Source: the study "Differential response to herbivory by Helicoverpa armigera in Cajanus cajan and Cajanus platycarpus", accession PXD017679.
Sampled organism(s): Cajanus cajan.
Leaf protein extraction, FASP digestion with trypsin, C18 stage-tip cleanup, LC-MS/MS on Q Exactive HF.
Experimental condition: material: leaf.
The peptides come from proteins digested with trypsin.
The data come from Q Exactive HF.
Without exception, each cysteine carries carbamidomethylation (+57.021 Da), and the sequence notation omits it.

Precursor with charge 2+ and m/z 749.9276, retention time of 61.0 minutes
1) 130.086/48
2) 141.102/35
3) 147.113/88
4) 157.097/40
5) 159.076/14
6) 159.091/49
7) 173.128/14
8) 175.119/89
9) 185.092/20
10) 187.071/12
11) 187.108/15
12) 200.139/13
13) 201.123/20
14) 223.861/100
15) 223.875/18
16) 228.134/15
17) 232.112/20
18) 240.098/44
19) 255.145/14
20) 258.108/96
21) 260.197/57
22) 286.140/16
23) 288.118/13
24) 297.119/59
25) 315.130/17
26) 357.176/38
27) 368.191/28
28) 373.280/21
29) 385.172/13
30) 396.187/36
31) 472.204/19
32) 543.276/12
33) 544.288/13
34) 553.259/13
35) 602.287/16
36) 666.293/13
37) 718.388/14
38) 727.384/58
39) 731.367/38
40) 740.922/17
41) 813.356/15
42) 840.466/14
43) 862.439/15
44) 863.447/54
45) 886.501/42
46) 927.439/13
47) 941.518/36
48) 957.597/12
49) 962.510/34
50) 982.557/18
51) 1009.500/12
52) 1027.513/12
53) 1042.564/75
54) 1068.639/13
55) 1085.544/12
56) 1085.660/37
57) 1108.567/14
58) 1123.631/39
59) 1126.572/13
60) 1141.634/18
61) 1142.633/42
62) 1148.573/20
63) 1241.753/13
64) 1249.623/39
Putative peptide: EQGVQEDKLVLLK [0.99]
Molecular formula: C66H115N17O22; Error: +0.3 ppm; Matched intensity: 35%; Cleavages seen: 8 of 12; Residues whose order the peaks leave open: E1-Q2, E6-L9
Explained peaks:
* 130.086 = y1-NH3
* 147.113 = y1
* 240.098 = b2-H2O
* 258.108 = b2
* 260.197 = y2
* 297.119 = b3-H2O
* 315.130 = b3
* 357.176 = int VQE
* 373.280 = y3
* 396.187 = b4-H2O
* 472.204 = int VQED
* 740.922 = prec-H2O^2
* 957.597 = y8
* 1009.500 = b9-H2O
* 1027.513 = b9
* 1068.639 = y9-NH3
* 1085.660 = y9
* 1108.567 = b10-H2O
* 1126.572 = b10
* 1241.753 = y11